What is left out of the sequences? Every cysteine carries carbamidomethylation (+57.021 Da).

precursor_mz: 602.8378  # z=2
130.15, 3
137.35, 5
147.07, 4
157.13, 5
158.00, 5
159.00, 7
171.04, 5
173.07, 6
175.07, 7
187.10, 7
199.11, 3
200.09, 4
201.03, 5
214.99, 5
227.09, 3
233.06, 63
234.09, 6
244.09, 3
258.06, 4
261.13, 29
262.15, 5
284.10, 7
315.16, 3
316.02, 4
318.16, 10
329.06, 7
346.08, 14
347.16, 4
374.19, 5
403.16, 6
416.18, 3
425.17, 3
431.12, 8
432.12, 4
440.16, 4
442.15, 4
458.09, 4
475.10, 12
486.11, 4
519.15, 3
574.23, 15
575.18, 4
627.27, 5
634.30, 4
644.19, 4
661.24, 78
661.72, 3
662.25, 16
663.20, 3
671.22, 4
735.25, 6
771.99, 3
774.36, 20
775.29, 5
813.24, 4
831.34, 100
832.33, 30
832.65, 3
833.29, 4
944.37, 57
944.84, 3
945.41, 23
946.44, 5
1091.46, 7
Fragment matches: 175.07 y1 | 346.08 y3 | 475.10 y4 | 574.23 y5 | 661.24 y6 | 774.36 y7 | 831.34 y8 | 416.18 y8^2+ | 944.37 y9 | 1091.46 y10 | 261.13 b2 | 374.19 b3 | 431.12 b4 | 158.00 y1-NH3 | 214.99 y2-NH3 | 329.06 y3-NH3 | 458.09 y4-NH3 | 644.19 y6-NH3 | 813.24 y8-H2O | 233.06 a2 | 403.16 a4 | 575.18 y5 13C | 775.29 y7 13C | 832.33 y8 13C
Peptide candidates:
* LFLGISVENGR (prob. 99%)
Modified residues: none | Formula: C54H89N15O16 | Calculated mass: 1203.6612 Da | Precursor mass error: -0.1 ppm | Bond coverage: 9 of 10 | Measured neutral mass: 1203.661 Da | Residues whose order the peaks leave open: N9-G10

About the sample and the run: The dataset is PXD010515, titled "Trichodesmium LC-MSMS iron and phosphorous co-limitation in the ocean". Species: Trichodesmium erythraeum IMS101. Sample conditions: strain: IMS101. The sample was digested using trypsin. The instrument in this experiment was Orbitrap Fusion. Fragment tolerance: 0.5 m/z.